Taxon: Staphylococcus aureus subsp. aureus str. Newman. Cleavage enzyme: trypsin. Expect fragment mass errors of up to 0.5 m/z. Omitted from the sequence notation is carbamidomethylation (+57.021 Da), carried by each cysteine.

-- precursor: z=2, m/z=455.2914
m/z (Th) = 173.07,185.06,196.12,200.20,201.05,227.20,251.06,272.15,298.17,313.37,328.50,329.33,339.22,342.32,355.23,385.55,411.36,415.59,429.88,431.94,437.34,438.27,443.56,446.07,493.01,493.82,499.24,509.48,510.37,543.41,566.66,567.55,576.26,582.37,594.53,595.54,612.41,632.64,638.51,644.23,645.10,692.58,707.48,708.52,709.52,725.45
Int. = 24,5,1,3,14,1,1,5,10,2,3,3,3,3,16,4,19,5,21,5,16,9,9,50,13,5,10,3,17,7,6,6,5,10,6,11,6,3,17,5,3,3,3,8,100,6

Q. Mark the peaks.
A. 185.06 is y1 +R(+10) | 298.17 is y2 +L | 411.36 is y3 +I | 510.37 is y4 +V | 638.51 is y5 +Q | 709.52 is y6 +A | 355.23 is y6^2 | 201.05 is b2 +SI | 272.15 is b3 +A | 499.24 is b5 +QV | 612.41 is b6 +I | 725.45 is b7 +L | 707.48 is b7-H2O | 708.52 is b7-NH3 | 173.07 is a2 | 446.07 is precursor-H2O^2

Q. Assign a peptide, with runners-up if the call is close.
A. SIAQVILR(+10)
Posterior probability: 99%
Lower-ranked matches: none

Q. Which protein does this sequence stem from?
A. Aldo/keto reductase family protein (NWMN_2104, A0A0H3KEC0), residues 208 to 215.

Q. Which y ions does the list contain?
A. y1, y2, y3, y4, y5 and y6.